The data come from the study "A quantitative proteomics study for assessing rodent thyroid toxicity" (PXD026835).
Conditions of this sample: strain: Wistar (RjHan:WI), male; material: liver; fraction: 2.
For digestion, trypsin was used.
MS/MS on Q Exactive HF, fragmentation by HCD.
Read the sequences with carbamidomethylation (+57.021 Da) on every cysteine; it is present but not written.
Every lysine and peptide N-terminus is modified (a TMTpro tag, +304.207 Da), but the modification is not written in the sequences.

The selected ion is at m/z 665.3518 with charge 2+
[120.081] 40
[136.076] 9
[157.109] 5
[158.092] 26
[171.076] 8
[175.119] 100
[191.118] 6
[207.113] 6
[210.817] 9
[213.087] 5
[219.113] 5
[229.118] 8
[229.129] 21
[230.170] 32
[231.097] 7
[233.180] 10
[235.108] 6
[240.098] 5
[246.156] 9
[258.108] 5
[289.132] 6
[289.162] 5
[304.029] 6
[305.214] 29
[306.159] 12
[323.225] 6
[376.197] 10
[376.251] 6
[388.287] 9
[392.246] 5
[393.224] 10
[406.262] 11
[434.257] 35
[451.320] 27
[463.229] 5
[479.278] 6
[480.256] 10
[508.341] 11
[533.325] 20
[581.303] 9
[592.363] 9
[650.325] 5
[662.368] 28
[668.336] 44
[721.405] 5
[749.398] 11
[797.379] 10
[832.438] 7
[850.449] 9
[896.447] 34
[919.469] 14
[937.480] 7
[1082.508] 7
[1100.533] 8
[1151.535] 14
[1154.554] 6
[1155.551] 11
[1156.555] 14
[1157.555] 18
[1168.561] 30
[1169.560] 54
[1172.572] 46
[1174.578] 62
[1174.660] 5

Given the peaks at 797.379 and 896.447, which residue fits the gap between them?
They sit 99.068 apart, and that matches valine (V) (residue mass 99.068).

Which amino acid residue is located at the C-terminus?
Residue: arginine (R).

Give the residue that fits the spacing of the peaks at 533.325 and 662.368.
It works out to 129.043, which fits glutamate (E) (residue mass 129.043).

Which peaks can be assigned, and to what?
175.119 y1
246.156 y2
393.224 y3
480.256 y4
581.303 y5
668.336 y6
797.379 y7
896.447 y8
434.257 b1
533.325 b2
662.368 b3
749.398 b4
850.449 b5
937.480 b6
157.109 y1-H2O
158.092 y1-NH3
229.129 y2-NH3
376.197 y3-NH3
463.229 y4-NH3
650.325 y6-H2O
832.438 b5-H2O
919.469 b6-H2O
406.262 a1
721.405 a4
191.118 internal FA-CO
207.113 internal SF-CO
219.113 internal FA
229.118 internal VE
235.108 internal SF
120.081 immonium F
305.214 cleaved tag

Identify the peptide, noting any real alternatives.
EVESTSFAR
Confidence: secure, 99%
Lower-ranked matches: none in contention

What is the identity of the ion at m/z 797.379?
The peak at m/z 797.379 is the ion y7, which here means the last 7 residues (ESTSFAR), charge 1+.